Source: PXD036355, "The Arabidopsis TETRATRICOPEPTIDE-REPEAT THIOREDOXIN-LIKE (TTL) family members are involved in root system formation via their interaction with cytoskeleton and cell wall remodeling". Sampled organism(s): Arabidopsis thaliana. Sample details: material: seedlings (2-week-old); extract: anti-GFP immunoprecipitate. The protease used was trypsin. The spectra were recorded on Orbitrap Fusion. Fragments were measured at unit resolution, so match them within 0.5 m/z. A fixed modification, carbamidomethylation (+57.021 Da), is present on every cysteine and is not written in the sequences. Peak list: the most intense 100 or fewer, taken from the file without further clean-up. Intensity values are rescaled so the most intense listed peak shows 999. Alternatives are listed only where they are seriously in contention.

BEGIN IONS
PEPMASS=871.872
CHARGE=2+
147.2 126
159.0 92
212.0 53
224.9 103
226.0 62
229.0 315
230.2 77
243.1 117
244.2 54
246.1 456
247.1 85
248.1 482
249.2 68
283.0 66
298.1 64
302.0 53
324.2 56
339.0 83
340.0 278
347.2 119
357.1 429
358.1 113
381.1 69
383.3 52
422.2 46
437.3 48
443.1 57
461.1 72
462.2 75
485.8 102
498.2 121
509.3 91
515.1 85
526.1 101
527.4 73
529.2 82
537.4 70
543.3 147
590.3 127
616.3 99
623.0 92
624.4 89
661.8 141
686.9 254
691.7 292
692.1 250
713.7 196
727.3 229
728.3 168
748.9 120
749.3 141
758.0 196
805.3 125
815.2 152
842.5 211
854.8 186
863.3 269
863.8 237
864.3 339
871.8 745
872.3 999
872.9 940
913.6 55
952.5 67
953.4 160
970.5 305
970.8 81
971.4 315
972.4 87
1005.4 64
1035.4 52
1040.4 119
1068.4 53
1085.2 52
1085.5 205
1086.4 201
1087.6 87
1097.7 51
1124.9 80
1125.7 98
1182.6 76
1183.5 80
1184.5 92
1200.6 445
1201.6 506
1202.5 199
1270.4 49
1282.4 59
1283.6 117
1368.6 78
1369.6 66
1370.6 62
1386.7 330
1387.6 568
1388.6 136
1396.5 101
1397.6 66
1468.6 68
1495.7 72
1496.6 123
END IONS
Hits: {"GGNQWDDGADHENVTK": "99%"}
Modified residues: none
Chemical formula: C71H103N23O29
Monoisotopic mass: 1741.7292 Da
Explained intensity: 33%
Neutral mass: 1741.729 Da
Residues whose order the peaks leave open: G1-N3
Assigned peaks: y1 147.2, y2 248.1, y3 347.2, y4 461.1, y5 590.3, y6 727.3, y7 842.5, y8 913.6, y9 970.5, y9++ 485.8, y10 1085.5, y11 1200.6, y12 1386.7, y13++ 758.0, b3 229.0, b4 357.1, b5 543.3, b12 1282.4, b13 1396.5, b14 1495.7, y9-H2O 952.5, y11-NH3 1183.5, b3-NH3 212.0, b4-NH3 340.0, b5-NH3 526.1, a5 515.1, p-H2O++ 863.3, p-NH3++ 863.8, W immonium 159.0, b4 iso1 358.1, b13 iso1 1397.6